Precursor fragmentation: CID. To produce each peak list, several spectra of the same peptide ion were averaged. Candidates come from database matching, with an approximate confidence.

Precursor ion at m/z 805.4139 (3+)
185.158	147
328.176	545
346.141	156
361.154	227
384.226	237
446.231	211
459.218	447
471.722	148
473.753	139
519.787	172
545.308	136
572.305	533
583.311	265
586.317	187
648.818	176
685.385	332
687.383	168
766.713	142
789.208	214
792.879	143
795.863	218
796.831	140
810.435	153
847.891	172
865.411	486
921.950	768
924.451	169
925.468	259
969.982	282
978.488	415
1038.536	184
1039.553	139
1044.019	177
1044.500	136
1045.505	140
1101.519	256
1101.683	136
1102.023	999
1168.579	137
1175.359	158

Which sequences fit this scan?
VIDMLLFNATEELN[Deamidated]NIVEHAK, strong

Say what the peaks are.
185.158,a2
328.176,b3
446.231,LFNA internal
459.218,b4
519.787,y9^2+
572.305,b5
583.311,y5
648.818,y11^2+
685.385,b6
810.435,y7
865.411,y15^2+
921.950,y16^2+
925.468,y8
969.982,y17-17^2+
978.488,y17^2+
1038.536,y9
1039.553,y9 isotope
1044.019,y18^2+
1101.519,y19^2+

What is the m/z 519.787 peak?
m/z 519.787, ion y9^2+, the last 9 residues (LNNIVEHAK), charge 2+.

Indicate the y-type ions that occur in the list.
y5, y7, y8, y9, y11, y15, y16, y17, y18 and y19.

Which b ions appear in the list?
b3, b4, b5 and b6.